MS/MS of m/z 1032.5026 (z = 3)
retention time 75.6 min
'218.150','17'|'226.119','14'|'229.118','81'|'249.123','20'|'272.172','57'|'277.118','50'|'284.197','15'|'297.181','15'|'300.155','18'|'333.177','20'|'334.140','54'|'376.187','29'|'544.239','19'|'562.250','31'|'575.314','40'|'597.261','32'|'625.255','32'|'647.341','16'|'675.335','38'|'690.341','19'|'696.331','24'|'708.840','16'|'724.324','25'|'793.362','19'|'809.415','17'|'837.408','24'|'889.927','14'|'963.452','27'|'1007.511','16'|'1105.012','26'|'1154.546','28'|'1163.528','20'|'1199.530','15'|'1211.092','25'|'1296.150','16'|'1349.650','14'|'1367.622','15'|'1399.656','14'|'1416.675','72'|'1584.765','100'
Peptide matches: {"DLFEGLLVSDLDGHPAPGVAESWDNKDAK": "very high, 99%"}
Formula: C137H207N35O47
Theoretical neutral mass: 3094.4884 Da
Bonds covered: 16 of 28
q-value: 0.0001
Protein match: Periplasmic oligopeptide-binding protein OppA (oppA, P23843)
Location: 68-96
Species: Escherichia coli
Assigned peaks:
'218.150','17' y2|'226.119','14' internal APG|'229.118','81' b2|'249.123','20' internal FE-CO|'272.172','57' ?|'277.118','50' internal FE|'284.197','15' internal GLL|'297.181','15' ?|'300.155','18' internal EGL|'333.177','20' y3|'334.140','54' internal FEG|'376.187','29' b3|'544.239','19' b5-H2O|'562.250','31' b5|'575.314','40' y5|'597.261','32' ?|'625.255','32' ?|'647.341','16' a6|'675.335','38' b6|'690.341','19' y6|'696.331','24' ?|'708.840','16' y13^2|'724.324','25' ?|'793.362','19' ?|'809.415','17' ?|'837.408','24' ?|'889.927','14' y17^2|'963.452','27' y8|'1007.511','16' ?|'1105.012','26' y21^2|'1154.546','28' y22^2|'1163.528','20' y10|'1199.530','15' ?|'1211.092','25' y23^2|'1296.150','16' y25^2|'1349.650','14' ?|'1367.622','15' ?|'1399.656','14' y13-NH3|'1416.675','72' y13|'1584.765','100' y15

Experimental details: Source species: Escherichia coli. Peptides were generated by digestion with trypsin. The peptide ions were fragmented by HCD; the mass spectrometer was Q Exactive.